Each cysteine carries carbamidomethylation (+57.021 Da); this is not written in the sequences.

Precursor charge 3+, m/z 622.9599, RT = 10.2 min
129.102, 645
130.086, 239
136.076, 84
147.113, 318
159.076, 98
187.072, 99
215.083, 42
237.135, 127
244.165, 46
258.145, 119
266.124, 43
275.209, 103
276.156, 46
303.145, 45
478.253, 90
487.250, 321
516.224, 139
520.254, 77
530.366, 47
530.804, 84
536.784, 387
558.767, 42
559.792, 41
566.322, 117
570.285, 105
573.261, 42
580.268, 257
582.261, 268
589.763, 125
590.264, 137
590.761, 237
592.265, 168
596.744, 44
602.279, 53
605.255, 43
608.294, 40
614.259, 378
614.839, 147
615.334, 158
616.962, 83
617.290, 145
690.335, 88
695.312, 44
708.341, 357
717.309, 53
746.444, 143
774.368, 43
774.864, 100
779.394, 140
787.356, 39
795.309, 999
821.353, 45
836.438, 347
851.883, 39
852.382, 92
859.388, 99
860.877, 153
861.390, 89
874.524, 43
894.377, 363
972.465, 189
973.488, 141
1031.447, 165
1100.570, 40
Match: YRAECDVHKTETTEK (99%)
PTMs: only the fixed ones | Matched intensity: 63% | Bond coverage: 8 of 14 | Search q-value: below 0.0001 | Measured neutral mass: 1865.858 Da | Residues whose order the peaks leave open: Y1-E4, C5-D6, T10-E11
Fragment assignments: 129.102 y(1)-H2O | 130.086 y(1)-NH3 | 136.076 Imm-Y | 147.113 y(1) | 237.135 internal VH | 258.145 y(2)-H2O | 276.156 y(2) | 303.145 b(2)-NH3 | 478.253 y(4) | 487.250 y(8)²⁺ | 516.224 b(8)²⁺ | 520.254 b(4) | 536.784 y(9)²⁺ | 580.268 b(9)²⁺ | 590.264 y(5)-NH3 | 616.962 precursor-H2O³⁺ | 617.290 precursor-NH3³⁺ | 690.335 y(6)-H2O | 695.312 b(11)²⁺ | 708.341 y(6) | 787.356 b(13)-H2O²⁺ | 795.309 b(6) | 836.438 y(7) | 851.883 b(14)-H2O²⁺ | 852.382 b(14)-NH3²⁺ | 860.877 b(14)²⁺ | 894.377 b(7) | 973.488 y(8) | 1031.447 b(8)
Probably co-isolated: DAADKTDAAIKK, 2+, precursor 623.84. Ions: 187.072 b(2) | 275.209 y(2) | 530.366 y(5) | 602.279 b(6) | 717.309 b(7) | 746.444 y(7) | 972.465 b(10)

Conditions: This sample is of Nasonia vitripennis origin. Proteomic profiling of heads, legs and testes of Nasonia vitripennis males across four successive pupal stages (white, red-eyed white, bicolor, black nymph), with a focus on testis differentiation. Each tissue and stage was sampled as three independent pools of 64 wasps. Enzyme used for proteolysis: trypsin. Tandem mass spectra were obtained on Q Exactive HF.